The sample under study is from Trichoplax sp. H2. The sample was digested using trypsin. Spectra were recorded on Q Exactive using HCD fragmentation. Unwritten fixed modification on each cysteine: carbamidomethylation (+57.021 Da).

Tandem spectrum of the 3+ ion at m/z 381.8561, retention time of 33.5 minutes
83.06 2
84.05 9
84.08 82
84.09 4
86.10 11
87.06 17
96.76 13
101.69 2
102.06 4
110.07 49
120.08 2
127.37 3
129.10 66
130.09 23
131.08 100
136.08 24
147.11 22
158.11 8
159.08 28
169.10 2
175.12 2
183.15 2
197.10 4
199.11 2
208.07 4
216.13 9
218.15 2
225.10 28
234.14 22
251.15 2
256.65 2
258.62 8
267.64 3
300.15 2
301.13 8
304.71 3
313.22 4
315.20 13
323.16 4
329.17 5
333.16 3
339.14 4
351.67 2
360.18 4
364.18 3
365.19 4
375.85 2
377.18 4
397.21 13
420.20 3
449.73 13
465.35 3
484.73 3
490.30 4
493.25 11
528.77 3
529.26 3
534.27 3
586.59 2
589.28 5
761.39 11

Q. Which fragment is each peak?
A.
147.11 → y1 +K
234.14 → y2 +S
397.21 → y3 +Y
199.11 → y3 2+
534.27 → y4 +H
267.64 → y4 2+
761.39 → y6 +NL
449.73 → y7 2+ +H
493.25 → y8 2+ +S
329.17 → y8 3+
528.77 → y9 2+ +A
159.08 → b2 +SA
129.10 → y1-H2O
130.09 → y1-NH3
216.13 → y2-H2O
484.73 → y8-NH3 2+
131.08 → a2
375.85 → precursor-H2O 3+
197.10 → int SH-CO
225.10 → int SH
251.15 → int LH
301.13 → int HY
339.14 → int SHN
365.19 → int HNL
84.08 → imm. K-NH3
86.10 → imm. L/I
87.06 → imm. N
110.07 → imm. H
136.08 → imm. Y

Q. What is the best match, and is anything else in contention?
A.
#1 SASHNLHYSK (high, 99%)